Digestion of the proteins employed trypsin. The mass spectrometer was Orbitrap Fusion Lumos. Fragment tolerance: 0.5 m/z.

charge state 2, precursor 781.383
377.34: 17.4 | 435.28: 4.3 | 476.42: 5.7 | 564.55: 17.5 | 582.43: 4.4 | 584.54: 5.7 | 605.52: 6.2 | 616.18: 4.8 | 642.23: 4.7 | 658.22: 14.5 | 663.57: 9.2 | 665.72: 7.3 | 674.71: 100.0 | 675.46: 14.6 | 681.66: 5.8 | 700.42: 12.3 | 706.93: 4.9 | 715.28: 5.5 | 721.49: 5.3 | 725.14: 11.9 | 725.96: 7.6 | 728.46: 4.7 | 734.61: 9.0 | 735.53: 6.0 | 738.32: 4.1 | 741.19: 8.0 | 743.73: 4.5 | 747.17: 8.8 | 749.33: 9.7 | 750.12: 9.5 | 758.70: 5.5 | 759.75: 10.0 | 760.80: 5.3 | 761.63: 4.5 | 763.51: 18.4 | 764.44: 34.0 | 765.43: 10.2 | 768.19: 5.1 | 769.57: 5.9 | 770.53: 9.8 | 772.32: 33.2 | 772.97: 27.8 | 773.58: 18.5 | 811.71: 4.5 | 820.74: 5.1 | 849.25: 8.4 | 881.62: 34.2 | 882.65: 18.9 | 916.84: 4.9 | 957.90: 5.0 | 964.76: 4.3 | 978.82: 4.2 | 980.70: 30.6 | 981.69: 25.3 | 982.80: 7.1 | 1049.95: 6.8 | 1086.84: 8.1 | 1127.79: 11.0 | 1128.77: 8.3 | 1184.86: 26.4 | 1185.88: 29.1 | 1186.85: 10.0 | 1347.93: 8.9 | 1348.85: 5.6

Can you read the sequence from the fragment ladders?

The precursor sits at m/z 781.383 with charge 2+, so the neutral mass is 1560.751 Da.

For the y series, read from the C-terminus and start from water plus a proton (19.018):
y(n) 377.34: +358.32 = residues left unassigned
y(n) 476.42: +99.08 = V
y(n) 605.52: +129.10 = E
y(n) 734.61: +129.09 = E
y(n) 881.62: +147.01 = possibly F, or M(+15.99)
y(n) 980.70: +99.08 = V
y(n) 1127.79: +147.09 = F
y(n) 1184.86: +57.07 = G
y(n) 1347.93: +163.07 = Y
The last y ion falls 213.83 short of MH+, which corresponds to a gap that could be D + V, or L/I + T

Reading from the N-terminal end, the b series starts at a proton (1.007):
b(n) 435.28: +434.27 = residues left unassigned
b(n) 582.43: +147.15 = F
b(n) 681.66: +99.23 = V
b(n) 1086.84: +405.18 = residues left unassigned
b(n) 1185.88: +99.04 = V
Last b ion to MH+ minus water: 357.87 = residues left unassigned

These steps get as far as {213.83}YGFV{147.01}EEV{358.32}, leaving the gaps open.

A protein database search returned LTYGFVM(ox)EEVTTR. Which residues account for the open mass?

LT accounts for the 213.83 gap (calc. 214.132).
M(ox) accounts for the 147.01 gap (calc. 147.035).
TTR accounts for the 358.32 gap (calc. 358.196).
Its calculated mass is 1560.749 Da, and the precursor gives 1560.751.

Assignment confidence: 99%
Interpreted peaks:
m/z 674.71: y11(2+)
m/z 881.62: y7
m/z 772.32: precursor-18(2+)
m/z 980.70: y8
m/z 1185.88: b10
m/z 1184.86: y10
m/z 882.65: y7 iso1
m/z 564.55: b5-18 or y9(2+)
m/z 377.34: y3
m/z 725.14: y12(2+)
m/z 1127.79: y9
m/z 1186.85: b10 iso1
m/z 663.57: b6-18
m/z 734.61: y6
m/z 1347.93: y11
m/z 1128.77: y9 iso1
m/z 1086.84: b9
m/z 605.52: y5
m/z 681.66: b6
m/z 476.42: y4
m/z 1348.85: y11 iso1
m/z 582.43: b5
m/z 435.28: b4